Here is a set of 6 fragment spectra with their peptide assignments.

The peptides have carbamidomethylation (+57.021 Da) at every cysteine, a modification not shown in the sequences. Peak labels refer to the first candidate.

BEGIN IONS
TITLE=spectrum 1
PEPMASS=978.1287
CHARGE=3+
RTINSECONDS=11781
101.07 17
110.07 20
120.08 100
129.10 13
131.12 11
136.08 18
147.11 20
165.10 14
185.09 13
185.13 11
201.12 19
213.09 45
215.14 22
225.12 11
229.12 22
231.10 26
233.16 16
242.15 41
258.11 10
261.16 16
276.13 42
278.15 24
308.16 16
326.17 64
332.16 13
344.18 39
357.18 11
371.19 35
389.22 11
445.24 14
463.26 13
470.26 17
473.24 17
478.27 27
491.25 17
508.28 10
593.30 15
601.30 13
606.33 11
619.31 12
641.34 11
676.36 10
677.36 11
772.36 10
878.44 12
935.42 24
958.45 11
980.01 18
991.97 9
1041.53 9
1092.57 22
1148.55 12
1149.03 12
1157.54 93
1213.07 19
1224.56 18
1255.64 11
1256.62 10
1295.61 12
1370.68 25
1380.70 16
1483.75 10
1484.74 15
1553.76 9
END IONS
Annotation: Imm-F at 120.08, y21²⁺ at 1157.54, b3-H2O at 326.17, b2-H2O at 213.09, internal FQ at 276.13, internal AGI at 242.15, b3 at 344.18, y4 at 478.27, b2 at 231.10, y17²⁺ at 935.42, y2 at 278.15, internal TL at 215.14, y1 at 147.11, Imm-H at 110.07, internal SI at 201.12, y22-NH3²⁺ at 1213.07, Imm-Y at 136.08, y10 at 1224.56, Imm-Q at 101.07, b4 at 491.25, b4-H2O at 473.24, internal LF-CO at 233.16, internal LF at 261.16, y5 at 593.30, internal PSFI at 445.24, y1-H2O at 129.10, internal PSF at 332.16, b5-H2O at 601.30, internal PS at 185.09, a4 at 463.26, b5 at 619.31, y21-NH3²⁺ at 1149.03, y8 at 958.45, y18²⁺ at 991.97
First choice: ETLFQPSFIGMESAGIHETTYN[Deamidated]SIMK (prob. 90%)

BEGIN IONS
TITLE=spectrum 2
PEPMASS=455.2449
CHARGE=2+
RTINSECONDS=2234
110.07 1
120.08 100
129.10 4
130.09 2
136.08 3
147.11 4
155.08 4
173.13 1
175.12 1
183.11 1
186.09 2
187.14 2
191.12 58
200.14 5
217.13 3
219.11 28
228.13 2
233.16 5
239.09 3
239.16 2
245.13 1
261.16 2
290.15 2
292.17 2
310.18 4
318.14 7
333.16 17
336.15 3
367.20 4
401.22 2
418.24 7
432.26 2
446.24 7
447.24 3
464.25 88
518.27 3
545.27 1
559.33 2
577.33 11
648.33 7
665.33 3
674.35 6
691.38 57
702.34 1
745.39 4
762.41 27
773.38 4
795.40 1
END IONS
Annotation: Imm-F at 120.08, y4 at 464.25, a2 at 191.12, y6 at 691.38, b2 at 219.11, y7 at 762.41, b3 at 333.16, y5 at 577.33, internal PGY at 318.14, b4 at 446.24, a4 at 418.24, y6-NH3 at 674.35, internal NI-CO at 200.14, y2 at 310.18, y3 at 367.20, y1-H2O at 129.10, y1 at 147.11, y7-NH3 at 745.39, internal PG at 155.08, Imm-Y at 136.08, y1-NH3 at 130.09, internal NI at 228.13, internal AN at 186.09, y2-H2O at 292.17
First choice: FANIPGYK (prob. 99%)

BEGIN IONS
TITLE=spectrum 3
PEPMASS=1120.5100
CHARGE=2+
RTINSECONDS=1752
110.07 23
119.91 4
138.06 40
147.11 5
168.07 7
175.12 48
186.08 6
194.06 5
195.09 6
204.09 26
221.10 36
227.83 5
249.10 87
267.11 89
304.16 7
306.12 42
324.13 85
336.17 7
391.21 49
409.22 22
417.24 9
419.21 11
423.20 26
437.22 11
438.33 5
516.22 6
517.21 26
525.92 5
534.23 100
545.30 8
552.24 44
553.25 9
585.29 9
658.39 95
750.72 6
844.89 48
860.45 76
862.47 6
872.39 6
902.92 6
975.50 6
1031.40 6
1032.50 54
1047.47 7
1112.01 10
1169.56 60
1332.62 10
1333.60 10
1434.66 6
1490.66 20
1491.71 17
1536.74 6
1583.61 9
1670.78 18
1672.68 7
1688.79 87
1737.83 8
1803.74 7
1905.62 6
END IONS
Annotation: b5-H2O at 534.23, y5 at 658.39, b2 at 267.11, b2-H2O at 249.10, y15 at 1688.79, b3 at 324.13, y7 at 860.45, y10 at 1169.56, y9 at 1032.50, y15²⁺ at 844.89, y1 at 175.12, b5 at 552.24, b3-H2O at 306.12, internal HGID at 423.20, Imm-H at 110.07, a4 at 409.22, y13 at 1490.66, y15-H2O at 1670.78, b4 at 437.22, b4-H2O at 419.21, y11 at 1332.62, prec-NH3²⁺ at 1112.01, y3 at 417.24, y10²⁺ at 585.29, y4 at 545.30, y2 at 304.16, y19-NH3²⁺ at 1047.47, internal HG at 195.09
First choice: EHGIDPTGTYHGDSDLQLER (prob. 99%)

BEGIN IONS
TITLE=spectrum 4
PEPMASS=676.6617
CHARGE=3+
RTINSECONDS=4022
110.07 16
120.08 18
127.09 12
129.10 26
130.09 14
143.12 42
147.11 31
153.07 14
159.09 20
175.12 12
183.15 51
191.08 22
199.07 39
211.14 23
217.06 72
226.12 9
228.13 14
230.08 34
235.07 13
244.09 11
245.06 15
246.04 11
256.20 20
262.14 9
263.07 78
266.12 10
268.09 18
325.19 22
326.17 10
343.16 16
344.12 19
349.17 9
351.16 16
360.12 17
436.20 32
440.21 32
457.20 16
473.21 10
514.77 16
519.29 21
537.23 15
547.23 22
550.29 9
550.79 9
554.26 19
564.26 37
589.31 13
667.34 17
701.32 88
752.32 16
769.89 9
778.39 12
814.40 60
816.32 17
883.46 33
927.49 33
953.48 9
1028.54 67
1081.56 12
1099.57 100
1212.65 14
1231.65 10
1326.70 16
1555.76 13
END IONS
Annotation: y10 at 1099.57, y6 at 701.32, b2 at 263.07, y9 at 1028.54, y7 at 814.40, internal PL-CO at 183.15, b2-CH4SO at 199.07, y5 at 564.26, internal ND at 230.08, y8 at 927.49, y16²⁺ at 883.46, internal DPLN at 440.21, y4 at 436.20, y1 at 147.11, y1-H2O at 129.10, internal PL at 211.14, internal PLN at 325.19, y5-NH3 at 547.23, internal PLNDN at 554.26, internal NDN at 344.12, internal PLNDNI at 667.34, b7 at 816.32, b3 at 360.12, y6²⁺ at 351.16, y9²⁺ at 514.77, Imm-H at 110.07, y12 at 1326.70, internal LND at 343.16, internal LNDN at 457.20, b7-CH4SO at 752.32, b2-H2O at 245.06, internal LN at 228.13, y1-NH3 at 130.09, y11 at 1212.65, a2 at 235.07, y16³⁺ at 589.31, y14 at 1555.76, y10-H2O at 1081.56, y14²⁺ at 778.39, internal HQ at 266.12, internal DPL at 326.17, b4 at 473.21, y2 at 262.14, y10²⁺ 13C at 550.79, y3 at 349.17, y10²⁺ at 550.29
First choice: M[Oxidation]DPLNDNIATLLHQSSDK (prob. 99%)

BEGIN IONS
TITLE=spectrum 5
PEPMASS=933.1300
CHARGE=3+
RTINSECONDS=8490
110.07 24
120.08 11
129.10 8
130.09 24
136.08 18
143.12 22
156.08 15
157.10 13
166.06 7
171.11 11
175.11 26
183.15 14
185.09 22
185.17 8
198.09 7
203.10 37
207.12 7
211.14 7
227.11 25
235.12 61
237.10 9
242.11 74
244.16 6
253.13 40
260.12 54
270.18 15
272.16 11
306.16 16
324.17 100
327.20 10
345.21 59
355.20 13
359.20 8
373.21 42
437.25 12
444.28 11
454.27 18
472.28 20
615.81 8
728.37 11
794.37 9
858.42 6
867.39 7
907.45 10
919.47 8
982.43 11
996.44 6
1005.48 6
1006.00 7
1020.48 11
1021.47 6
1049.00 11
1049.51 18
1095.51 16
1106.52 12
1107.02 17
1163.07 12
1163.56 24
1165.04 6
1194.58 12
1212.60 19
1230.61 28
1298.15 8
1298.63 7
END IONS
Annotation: y3 at 324.17, b3-H2O at 242.11, internal PH at 235.12, a4 at 345.21, b3 at 260.12, b4 at 373.21, b2 at 203.10, y11 at 1230.61, a2 at 175.11, y2 at 227.11, Imm-H at 110.07, y22²⁺ 13C at 1163.56, internal GI-CO at 143.12, b2-H2O at 185.09, b5 at 472.28, y23²⁺ at 1212.60, Imm-Y at 136.08, b5-H2O at 454.27, y20²⁺ 13C at 1049.51, y21²⁺ 13C at 1107.02, y3-H2O at 306.16, internal GIV at 270.18, internal PI-CO at 183.15, internal GV at 157.10, b4-H2O at 355.20, y4 at 437.25, y22²⁺ at 1163.07, y21²⁺ at 1106.52, internal TGI at 272.16, y20²⁺ at 1049.00, y9 at 1020.48, y7 at 728.37, a5 at 444.28, internal GI at 171.11, y17²⁺ at 919.47, internal GV-CO at 129.10, y11²⁺ at 615.81, internal PI at 211.14, internal PH-CO at 207.12, y19²⁺ at 1005.48
First choice: TTGIVLDSGDGVTHNVPIYEGYALPHA as its M+1 isotope (prob. 90%)

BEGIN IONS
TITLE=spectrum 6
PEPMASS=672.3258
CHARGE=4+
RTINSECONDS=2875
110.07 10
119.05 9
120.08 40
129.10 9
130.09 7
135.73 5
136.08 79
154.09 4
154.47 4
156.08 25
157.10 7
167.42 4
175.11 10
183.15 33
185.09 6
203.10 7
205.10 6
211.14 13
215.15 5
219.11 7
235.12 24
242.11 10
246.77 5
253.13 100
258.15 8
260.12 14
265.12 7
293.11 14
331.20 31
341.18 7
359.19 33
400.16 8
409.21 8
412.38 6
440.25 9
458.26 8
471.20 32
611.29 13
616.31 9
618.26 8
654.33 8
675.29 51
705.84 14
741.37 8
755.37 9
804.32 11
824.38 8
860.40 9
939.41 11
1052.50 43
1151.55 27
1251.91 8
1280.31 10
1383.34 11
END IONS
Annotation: y2 at 253.13, Imm-Y at 136.08, y6 at 675.29, Imm-F at 120.08, internal PI-CO at 183.15, b4 at 359.19, y4 at 471.20, a4 at 331.20, y1 at 156.08, y2-H2O at 235.12, internal YE at 293.11, b15²⁺ at 705.84, b3 at 260.12, y6-CH4SO at 611.29, internal PI at 211.14, Imm-H at 110.07, b3-H2O at 242.11, a2 at 175.11, b5-H2O at 440.25, b16²⁺ at 755.37, internal GV-CO at 129.10, y5 at 618.26, b5 at 458.26, internal VTHA at 409.21, internal TGV at 258.15, y3 at 400.16, b4-H2O at 341.18, internal GV at 157.10, b2 at 203.10, internal YE-CO at 265.12, internal FA at 219.11, b2-H2O at 185.09
First choice: TTGVVLDSGDGVTHAVPIYEGFAM[Oxidation]PH (prob. 90%)

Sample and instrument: The sample was obtained from Homo sapiens. Fragmentation = HCD.